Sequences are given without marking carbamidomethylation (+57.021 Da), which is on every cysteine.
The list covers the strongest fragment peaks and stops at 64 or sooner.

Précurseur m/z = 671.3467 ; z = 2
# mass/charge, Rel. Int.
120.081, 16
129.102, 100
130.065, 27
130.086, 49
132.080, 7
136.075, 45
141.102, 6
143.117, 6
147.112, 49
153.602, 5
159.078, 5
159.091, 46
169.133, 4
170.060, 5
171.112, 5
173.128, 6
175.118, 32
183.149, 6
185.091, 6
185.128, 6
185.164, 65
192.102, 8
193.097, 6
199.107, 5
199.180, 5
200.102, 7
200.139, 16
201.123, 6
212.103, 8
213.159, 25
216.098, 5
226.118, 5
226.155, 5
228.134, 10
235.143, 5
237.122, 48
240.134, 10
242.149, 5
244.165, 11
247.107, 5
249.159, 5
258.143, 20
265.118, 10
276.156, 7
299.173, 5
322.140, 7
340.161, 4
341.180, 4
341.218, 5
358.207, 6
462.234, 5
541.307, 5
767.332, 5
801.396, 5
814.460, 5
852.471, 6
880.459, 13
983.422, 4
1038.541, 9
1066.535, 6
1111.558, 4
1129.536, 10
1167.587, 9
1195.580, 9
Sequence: VLGDRPNQWEK [0.99]
Modified residues: none
Elemental formula: C59H92N18O18
Error: -3.6 ppm
Bonds covered: 5 of 10
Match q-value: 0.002
Observed mass: 1340.679 Da
Peak assignments: 147.112: y1+, 276.156: y2+, 462.234: y3+, 801.396: y6+, 1129.536: y9+, 213.159: b2+, 541.307: b5+, 880.459: b8+, 1066.535: b9+, 1195.580: b10+, 129.102: y1-H2O+, 130.086: y1-NH3+, 258.143: y2-H2O+, 185.164: a2+, 852.471: a8+, 1038.541: a9+, 1167.587: a10+, 340.161: int PNQ, 159.091: W immonium

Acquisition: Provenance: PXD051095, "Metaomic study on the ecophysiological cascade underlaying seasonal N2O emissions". Sample details: organism: wastewater treatment plant microbial community; extract: total protein, tryptic peptides. The protease used was trypsin. Fragmentation was carried out by HCD, with Q Exactive Plus as the instrument.